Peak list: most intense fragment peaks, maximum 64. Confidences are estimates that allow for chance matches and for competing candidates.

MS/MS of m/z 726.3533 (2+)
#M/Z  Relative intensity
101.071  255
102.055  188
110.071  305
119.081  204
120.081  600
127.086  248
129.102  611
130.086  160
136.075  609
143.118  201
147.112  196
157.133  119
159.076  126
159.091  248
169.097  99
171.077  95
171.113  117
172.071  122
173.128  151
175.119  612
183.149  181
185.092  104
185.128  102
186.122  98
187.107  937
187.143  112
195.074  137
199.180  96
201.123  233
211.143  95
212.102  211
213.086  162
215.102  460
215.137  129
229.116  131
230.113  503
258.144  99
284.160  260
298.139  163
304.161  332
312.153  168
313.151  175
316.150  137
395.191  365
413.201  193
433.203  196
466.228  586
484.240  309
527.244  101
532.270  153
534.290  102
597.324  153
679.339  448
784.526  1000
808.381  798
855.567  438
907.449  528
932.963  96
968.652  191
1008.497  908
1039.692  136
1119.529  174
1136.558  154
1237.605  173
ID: DVTQTVEFVEER, probability 0.99
Modifications: none
Formula: C62H98N16O24
Calculated mass: 1450.6940 Da
Matched intensity: 42%
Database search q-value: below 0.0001
Source protein: RNA helicase (PTTT1_LOCUS12444, A0A8J9X0P2)
Protein positions: 286-297
Taxon: Phaeodactylum tricornutum
Ion assignments:
y1 175.12
y2 304.16
y3 433.20
y4 532.27
y5 679.34
y6 808.38
y7 907.45
y8 1008.50
y9 1136.56
y10 1237.61
b2 215.10
b3 316.15
y9-NH3 1119.53
b3-H2O 298.14
b5-H2O 527.24
a2 187.11
Imm-Q 101.07
Imm-E 102.06
Imm-F 120.08

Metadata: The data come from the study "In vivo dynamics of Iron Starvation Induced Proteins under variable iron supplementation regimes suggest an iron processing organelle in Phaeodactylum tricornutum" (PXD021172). Species sampled: Phaeodactylum tricornutum. Sample details: material: cells. The proteins had been digested by trypsin. MS/MS acquired on Q Exactive Plus.